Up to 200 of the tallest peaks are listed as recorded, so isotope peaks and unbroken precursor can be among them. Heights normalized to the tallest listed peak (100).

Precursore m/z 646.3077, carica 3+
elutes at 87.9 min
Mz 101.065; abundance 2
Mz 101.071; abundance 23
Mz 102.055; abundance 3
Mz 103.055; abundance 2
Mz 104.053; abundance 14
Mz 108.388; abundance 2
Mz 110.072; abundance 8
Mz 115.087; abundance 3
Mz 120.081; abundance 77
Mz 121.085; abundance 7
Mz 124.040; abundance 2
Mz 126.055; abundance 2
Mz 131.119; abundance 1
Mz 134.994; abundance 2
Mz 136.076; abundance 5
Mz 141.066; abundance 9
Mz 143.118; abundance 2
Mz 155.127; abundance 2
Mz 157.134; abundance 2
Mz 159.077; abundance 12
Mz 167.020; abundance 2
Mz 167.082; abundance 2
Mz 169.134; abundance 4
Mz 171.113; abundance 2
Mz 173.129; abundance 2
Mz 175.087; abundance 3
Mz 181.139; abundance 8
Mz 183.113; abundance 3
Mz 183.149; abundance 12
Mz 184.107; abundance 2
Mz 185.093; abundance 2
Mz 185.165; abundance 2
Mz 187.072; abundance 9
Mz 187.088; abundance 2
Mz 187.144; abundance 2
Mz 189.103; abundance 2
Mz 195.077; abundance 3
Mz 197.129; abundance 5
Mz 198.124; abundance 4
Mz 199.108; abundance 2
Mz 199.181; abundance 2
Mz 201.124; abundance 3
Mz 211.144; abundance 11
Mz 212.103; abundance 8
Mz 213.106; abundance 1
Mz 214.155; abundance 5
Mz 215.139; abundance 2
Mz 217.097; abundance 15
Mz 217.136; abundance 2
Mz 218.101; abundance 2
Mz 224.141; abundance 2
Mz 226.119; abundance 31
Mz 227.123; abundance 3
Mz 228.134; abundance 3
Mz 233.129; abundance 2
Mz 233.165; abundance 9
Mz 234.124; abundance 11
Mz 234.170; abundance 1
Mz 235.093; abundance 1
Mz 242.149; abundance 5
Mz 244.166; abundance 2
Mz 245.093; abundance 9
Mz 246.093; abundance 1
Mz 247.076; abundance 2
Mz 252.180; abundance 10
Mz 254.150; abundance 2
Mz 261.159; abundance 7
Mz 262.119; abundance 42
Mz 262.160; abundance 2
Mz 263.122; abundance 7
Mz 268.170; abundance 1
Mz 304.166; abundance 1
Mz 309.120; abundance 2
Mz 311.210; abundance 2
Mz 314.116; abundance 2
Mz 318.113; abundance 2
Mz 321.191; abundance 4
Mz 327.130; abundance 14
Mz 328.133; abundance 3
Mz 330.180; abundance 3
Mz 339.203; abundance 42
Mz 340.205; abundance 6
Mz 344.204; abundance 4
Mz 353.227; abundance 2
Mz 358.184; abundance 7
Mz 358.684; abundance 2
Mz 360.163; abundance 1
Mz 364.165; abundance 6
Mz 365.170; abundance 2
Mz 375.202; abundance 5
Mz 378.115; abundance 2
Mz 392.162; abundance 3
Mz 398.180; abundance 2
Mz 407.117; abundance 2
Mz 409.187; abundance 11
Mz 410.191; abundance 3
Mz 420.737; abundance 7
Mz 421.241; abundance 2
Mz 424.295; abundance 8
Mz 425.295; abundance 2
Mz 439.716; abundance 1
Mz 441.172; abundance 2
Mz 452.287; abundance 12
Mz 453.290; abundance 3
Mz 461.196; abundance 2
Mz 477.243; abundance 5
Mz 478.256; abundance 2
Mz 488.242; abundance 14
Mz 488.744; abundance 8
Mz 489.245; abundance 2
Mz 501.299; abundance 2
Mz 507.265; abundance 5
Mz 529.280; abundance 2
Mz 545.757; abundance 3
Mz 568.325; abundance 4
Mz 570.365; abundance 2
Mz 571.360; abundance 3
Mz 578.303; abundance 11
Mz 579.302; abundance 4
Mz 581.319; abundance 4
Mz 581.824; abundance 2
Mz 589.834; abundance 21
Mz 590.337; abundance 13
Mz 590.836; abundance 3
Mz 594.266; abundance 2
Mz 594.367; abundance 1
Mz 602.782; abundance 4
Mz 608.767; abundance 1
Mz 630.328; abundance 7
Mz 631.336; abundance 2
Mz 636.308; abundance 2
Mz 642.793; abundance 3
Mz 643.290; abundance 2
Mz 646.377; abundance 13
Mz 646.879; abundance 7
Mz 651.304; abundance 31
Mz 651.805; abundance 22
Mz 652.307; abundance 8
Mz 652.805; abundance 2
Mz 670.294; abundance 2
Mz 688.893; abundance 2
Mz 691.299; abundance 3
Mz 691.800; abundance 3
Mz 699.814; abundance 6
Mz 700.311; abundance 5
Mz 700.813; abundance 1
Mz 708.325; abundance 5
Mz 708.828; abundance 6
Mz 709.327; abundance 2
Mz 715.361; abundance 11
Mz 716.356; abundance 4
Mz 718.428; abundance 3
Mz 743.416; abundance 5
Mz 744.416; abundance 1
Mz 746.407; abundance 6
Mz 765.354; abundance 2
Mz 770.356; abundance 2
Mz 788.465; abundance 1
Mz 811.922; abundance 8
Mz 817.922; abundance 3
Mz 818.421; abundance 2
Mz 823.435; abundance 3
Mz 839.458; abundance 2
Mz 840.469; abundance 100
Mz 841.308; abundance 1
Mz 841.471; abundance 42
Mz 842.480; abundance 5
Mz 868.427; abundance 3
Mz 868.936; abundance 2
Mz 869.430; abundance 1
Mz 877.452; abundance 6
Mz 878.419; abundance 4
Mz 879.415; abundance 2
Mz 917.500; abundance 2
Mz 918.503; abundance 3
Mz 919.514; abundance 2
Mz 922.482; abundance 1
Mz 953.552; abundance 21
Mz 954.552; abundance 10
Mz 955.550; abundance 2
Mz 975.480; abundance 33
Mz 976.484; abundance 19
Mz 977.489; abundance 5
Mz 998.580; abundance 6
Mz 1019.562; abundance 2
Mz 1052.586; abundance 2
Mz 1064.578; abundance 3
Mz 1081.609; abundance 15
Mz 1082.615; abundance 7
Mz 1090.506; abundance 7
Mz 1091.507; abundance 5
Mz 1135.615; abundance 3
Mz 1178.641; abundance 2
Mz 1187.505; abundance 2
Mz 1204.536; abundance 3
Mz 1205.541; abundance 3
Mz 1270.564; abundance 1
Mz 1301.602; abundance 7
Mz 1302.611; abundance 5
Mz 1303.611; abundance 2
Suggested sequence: FNFLNPNDPYHAYYR[Label:13C(6)] (very strong, 99%)
PTMs: a heavy SILAC label on R15; Formula: C86[13C]6H119N23O24; Intensity explained: 38%; Bond coverage: 13 of 14; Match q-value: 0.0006; Organism: Homo sapiens; Stretches of unproven order: F1-N2
Peak labels: 110.072 -> imm. H, 120.081 -> imm. F, 121.085 -> imm. F M+1, 136.076 -> imm. Y, 181.139 -> y1, 234.124 -> a2, 245.093 -> b2-NH3, 262.119 -> b2, 263.122 -> b2 M+1, 327.130 -> int. PND, 328.133 -> int. PND M+1, 344.204 -> y2, 358.184 -> y5++, 358.684 -> y5++ M+1, 375.202 -> int. NFL, 392.162 -> b3-NH3, 398.180 -> int. PYH, 409.187 -> b3, 410.191 -> b3 M+1, 439.716 -> y6++, 441.172 -> int. NPND, 488.242 -> y7++, 488.744 -> y7++ M+1, 489.245 -> int. NFLN, 507.265 -> y3, 545.757 -> y8++, 578.303 -> y4, 579.302 -> y4 M+1, 594.266 -> y9-NH3++, 602.782 -> y9++, 636.308 -> b5, 642.793 -> y10-NH3++, 643.290 -> y10-NH3++ M+1, 651.304 -> y10++, 651.805 -> y10++ M+1, 652.307 -> y10++ M+2, 652.805 -> y10++ M+3, 699.814 -> y11-NH3++, 700.311 -> y11-NH3++ M+1, 700.813 -> y11-NH3++ M+2, 708.325 -> y11++, 708.828 -> y11++ M+1, 709.327 -> y11++ M+2, 715.361 -> y5, 878.419 -> y6, 879.415 -> y6 M+1, 975.480 -> y7, 976.484 -> y7 M+1, 977.489 -> y7 M+2, 1090.506 -> y8, 1091.507 -> y8 M+1, 1301.602 -> y10, 1302.611 -> y10 M+1, 1303.611 -> y10 M+2

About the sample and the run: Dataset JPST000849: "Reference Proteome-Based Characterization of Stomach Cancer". The biological material was derived from Homo sapiens. Experimental condition: strain: SNU-1; material: cells; health: stomach cancer; fraction: fraction 7. Protein cleavage by trypsin. These are HCD spectra acquired on Q Exactive.